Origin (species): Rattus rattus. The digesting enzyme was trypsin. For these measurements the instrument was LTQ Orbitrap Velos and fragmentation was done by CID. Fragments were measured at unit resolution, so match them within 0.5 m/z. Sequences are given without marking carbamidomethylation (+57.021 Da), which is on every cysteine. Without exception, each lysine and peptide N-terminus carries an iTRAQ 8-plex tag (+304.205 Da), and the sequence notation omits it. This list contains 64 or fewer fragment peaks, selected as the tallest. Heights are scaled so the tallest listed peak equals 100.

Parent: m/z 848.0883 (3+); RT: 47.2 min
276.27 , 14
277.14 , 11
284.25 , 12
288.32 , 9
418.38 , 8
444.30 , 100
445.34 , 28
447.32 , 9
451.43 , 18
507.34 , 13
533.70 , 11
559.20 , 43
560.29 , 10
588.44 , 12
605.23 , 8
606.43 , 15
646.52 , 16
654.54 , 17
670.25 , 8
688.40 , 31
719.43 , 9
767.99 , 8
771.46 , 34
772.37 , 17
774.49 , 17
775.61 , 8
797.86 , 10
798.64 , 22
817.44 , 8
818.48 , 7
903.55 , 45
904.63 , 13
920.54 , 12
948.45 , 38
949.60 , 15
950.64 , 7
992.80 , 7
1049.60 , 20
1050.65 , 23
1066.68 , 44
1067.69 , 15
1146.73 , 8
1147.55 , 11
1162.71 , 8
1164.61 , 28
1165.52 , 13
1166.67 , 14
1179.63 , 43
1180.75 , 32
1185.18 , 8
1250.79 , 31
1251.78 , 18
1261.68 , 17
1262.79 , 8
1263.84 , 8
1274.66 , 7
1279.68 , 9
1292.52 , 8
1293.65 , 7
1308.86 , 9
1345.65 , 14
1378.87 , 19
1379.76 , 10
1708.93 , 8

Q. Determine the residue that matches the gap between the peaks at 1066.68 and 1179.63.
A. Spacing 112.95 -> leucine or isoleucine (L/I), residue mass 113.08.

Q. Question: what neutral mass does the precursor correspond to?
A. Neutral mass = 3 × (m/z − 1.00728) = 2541.243 Da.

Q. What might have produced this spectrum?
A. EVLQEYIAGADTIM(ox)EDPATR
Confidence: 90%
Close rivals: none

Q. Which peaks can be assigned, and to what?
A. [(444.30, "y4"), (903.55, "b5"), (1066.68, "b6"), (1179.63, "b7"), (559.20, "y5"), (948.45, "y8"), (1180.75, "b7 isotope"), (1250.79, "b8"), (688.40, "y6"), (1164.61, "y10"), (445.34, "y4 isotope"), (1049.60, "y9"), (1378.87, "b10"), (1251.78, "b8 isotope"), (654.54, "b9²⁺"), (774.49, "b4"), (646.52, "b3"), (949.60, "y8 isotope"), (1067.69, "b6 isotope"), (276.27, "y2"), (1345.65, "y13-H2O"), (1165.52, "y10 isotope"), (904.63, "b5 isotope"), (1147.55, "y10-NH3"), (560.29, "y5 isotope"), (797.86, "b12²⁺"), (1379.76, "b10 isotope"), (1162.71, "b7-NH3"), (775.61, "b4 isotope"), (817.44, "y7-H2O"), (670.25, "y6-H2O"), (1292.52, "y12"), (418.38, "y7²⁺"), (992.80, "b15²⁺"), (1293.65, "y12 isotope"), (1274.66, "y12-H2O")]

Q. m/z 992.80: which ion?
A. That peak, m/z 992.80, is b15²⁺: the first 15 residues (EVLQEYIAGADTIME), charge 2+.